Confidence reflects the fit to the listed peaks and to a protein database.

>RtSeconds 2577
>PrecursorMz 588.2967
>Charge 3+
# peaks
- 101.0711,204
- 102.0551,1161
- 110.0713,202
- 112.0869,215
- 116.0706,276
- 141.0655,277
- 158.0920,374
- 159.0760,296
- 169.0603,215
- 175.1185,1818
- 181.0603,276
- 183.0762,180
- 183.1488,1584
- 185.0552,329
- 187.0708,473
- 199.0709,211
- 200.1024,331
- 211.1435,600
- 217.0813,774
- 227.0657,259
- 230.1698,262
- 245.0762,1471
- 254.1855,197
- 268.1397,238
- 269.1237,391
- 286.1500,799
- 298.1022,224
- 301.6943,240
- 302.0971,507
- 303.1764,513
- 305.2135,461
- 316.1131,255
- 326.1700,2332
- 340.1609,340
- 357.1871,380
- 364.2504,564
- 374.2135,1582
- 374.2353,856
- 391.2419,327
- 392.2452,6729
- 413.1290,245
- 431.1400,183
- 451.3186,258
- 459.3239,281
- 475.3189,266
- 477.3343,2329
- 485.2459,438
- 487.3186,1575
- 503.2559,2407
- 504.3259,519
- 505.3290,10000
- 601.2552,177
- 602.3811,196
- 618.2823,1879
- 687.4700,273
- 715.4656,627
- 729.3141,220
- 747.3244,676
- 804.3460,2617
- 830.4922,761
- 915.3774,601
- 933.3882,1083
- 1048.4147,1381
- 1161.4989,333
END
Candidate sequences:
1) [TMTpro]-SIPLDEGEDEAQR, confident
Bond coverage: 12 of 12 | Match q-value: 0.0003 | Source protein: Cytoplasmic dynein 1 heavy chain 1 (DYNC1H1, Q14204) | Position in protein: 2384-2396 | Species: Homo sapiens | Precursor neutral mass: 1761.868 Da | Residues the ladder does not order: none
What each peak is:
- immonium Q, 101.0711
- immonium E, 102.0551
- immonium R-NH3, 112.0869
- y1-NH3, 158.0920
- int. EG-CO, 159.0760
- int. EG-H2O, 169.0603
- y1, 175.1185
- int. IP-CO, 183.1488
- int. EG, 187.0708
- int. AQ, 200.1024
- int. IP, 211.1435
- int. DE-CO, 217.0813
- int. DE-H2O, 227.0657
- int. DE, 245.0762
- y2-NH3, 286.1500
- int. EGE-H2O, 298.1022
- int. DEG, 302.0971
- y2, 303.1764
- intact tag, 305.2135
- int. EGE, 316.1131
- int. PLD, 326.1700
- y3-NH3, 357.1871
- a1, 364.2504
- y3, 374.2135
- b1, 392.2452
- int. DEGE, 431.1400
- a2, 477.3343
- y4-H2O, 485.2459
- b2-H2O, 487.3186
- y4, 503.2559
- b2, 505.3290
- y5-NH3, 601.2552
- b3, 602.3811
- y5, 618.2823
- a4, 687.4700
- b4, 715.4656
- y6-H2O, 729.3141
- y6, 747.3244
- y7, 804.3460
- b5, 830.4922
- y8-H2O, 915.3774
- y8, 933.3882
- y9, 1048.4147
- y10, 1161.4989

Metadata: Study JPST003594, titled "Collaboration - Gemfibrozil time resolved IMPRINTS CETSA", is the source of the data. The sample was taken from Homo sapiens. The sample: strain: PC3; fraction: 18. For digestion, trypsin was used. Setup: Q Exactive, HCD.